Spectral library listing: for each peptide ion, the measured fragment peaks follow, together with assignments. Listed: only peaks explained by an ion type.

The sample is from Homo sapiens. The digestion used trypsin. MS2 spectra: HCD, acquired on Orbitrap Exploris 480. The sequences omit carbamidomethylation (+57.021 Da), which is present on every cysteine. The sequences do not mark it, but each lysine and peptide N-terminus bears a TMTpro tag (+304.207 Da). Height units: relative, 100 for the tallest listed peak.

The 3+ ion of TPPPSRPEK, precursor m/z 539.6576
(406.261 100)(b1)  (606.356 84)(y8²⁺)  (451.319 45)(y1)  (305.214 33)(tag ion)  (677.414 31)(y3)  (1211.705 29)(y8)
(378.267 12)(a1)  (1114.656 10)(y7)  (597.843 8)(y8-NH3²⁺)
Confidence: 95%

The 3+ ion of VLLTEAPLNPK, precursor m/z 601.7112
(548.371 100)(y2)  (931.576 45)(b6)  (860.539 41)(b5)  (517.366 40)(b2)  (630.450 39)(b3)  (451.319 32)(y1)
(183.149 30)(internal PL-CO)  (713.487 27)(b4-H2O)  (404.282 26)(b1)  (325.186 23)(internal PLN)  (731.497 23)(b4)  (274.689 22)(y2²⁺)
(662.414 21)(y3)  (211.144 19)(internal PL)  (305.214 10)(tag ion)  (842.528 10)(b5-H2O)  (872.550 7)(y5)  (376.287 6)(a1)
(231.097 5)(internal TE)  (213.086 5)(internal TE-H2O)  (832.543 5)(a5)  (775.499 4)(y4)  (903.581 4)(a6)  (436.778 3)(y5²⁺)
(645.386 3)(y3-NH3)
Confidence: 99%